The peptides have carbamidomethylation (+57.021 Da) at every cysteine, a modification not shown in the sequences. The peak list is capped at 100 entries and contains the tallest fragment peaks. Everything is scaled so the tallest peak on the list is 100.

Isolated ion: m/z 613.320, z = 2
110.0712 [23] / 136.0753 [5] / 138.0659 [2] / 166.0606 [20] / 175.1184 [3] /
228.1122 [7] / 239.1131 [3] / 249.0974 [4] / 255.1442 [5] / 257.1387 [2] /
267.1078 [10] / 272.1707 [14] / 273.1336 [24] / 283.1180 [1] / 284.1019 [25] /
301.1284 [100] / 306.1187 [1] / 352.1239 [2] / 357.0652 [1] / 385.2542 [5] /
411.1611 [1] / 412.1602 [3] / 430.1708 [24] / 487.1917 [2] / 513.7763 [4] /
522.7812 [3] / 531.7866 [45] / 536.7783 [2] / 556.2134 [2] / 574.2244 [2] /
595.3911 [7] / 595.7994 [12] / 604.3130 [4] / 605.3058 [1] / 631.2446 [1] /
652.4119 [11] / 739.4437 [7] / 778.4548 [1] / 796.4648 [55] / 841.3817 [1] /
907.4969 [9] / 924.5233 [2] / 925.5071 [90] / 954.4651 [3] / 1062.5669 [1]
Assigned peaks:
- 175.1184: y1
- 272.1707: y2
- 385.2542: y3
- 595.3911: y5
- 652.4119: y6
- 739.4437: y7
- 796.4648: y8
- 925.5071: y9
- 1062.5669: y10
- 531.7866: y10^2+
- 301.1284: b2
- 430.1708: b3
- 487.1917: b4
- 574.2244: b5
- 631.2446: b6
- 841.3817: b8
- 954.4651: b9
- 255.1442: y2-NH3
- 778.4548: y8-H2O
- 907.4969: y9-H2O
- 522.7812: y10-H2O^2+
- 283.1180: b2-H2O
- 412.1602: b3-H2O
- 556.2134: b5-H2O
- 273.1336: a2
- 604.3130: precursor-H2O^2+
- 239.1131: internal HQ(deam)-CO
- 267.1078: internal HQ(deam)
- 411.1611: internal HQ(deam)GS
- 110.0712: immonium H
- 136.0753: immonium Y
Peptide: YHQ(deam)GSGPILPR - 0.99
Calculated mass: 1224.6251 Da
Bond coverage: 9 of 10
Observed mass: 1224.625 Da

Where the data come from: The sample was prepared from Homo sapiens. The protein sample was treated with trypsin for digestion. Fragmentation | HCD.